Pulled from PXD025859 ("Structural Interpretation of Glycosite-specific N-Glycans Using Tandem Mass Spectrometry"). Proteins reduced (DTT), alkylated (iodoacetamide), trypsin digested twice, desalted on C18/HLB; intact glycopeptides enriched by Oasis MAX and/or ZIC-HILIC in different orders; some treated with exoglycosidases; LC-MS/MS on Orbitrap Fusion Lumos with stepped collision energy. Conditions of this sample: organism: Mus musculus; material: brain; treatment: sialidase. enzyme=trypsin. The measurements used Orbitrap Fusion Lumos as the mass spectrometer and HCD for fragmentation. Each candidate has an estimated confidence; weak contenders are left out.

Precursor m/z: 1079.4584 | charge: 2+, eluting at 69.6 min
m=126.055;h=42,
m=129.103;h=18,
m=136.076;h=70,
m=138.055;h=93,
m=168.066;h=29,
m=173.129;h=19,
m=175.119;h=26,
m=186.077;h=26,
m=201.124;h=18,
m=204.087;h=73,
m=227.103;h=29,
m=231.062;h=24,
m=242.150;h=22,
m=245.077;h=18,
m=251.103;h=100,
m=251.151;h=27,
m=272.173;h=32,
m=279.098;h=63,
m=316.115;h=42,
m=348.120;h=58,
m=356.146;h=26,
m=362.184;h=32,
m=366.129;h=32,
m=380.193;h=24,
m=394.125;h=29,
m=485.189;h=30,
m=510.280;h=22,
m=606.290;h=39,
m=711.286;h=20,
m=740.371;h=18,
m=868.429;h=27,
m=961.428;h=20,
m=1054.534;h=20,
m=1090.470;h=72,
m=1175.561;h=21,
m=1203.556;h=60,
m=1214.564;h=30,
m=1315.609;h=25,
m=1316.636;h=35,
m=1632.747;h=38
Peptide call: HLEPEPEEEIIAEDYDDD, probability 0.90
Mods: none
Calculated monoisotopic mass: 2156.8910 Da
Backbone bonds with an ion: 7 of 17
Specificity: one end was not made by the enzyme
Residues the ladder does not order: H1-L2, P4-E5, P6-E8, A12-D18
What each peak is: 136.076 = immonium Y, 231.062 = y2-H2O, 251.151 = b2, 316.115 = internal AED, 356.146 = internal EPE, 362.184 = b3-H2O, 380.193 = b3, 394.125 = internal DYD, 485.189 = internal EPEE, 606.290 = b5, 711.286 = internal PEPEEE, 961.428 = b8, 1090.470 = b9, 1175.561 = a10, 1203.556 = b10, 1316.636 = b11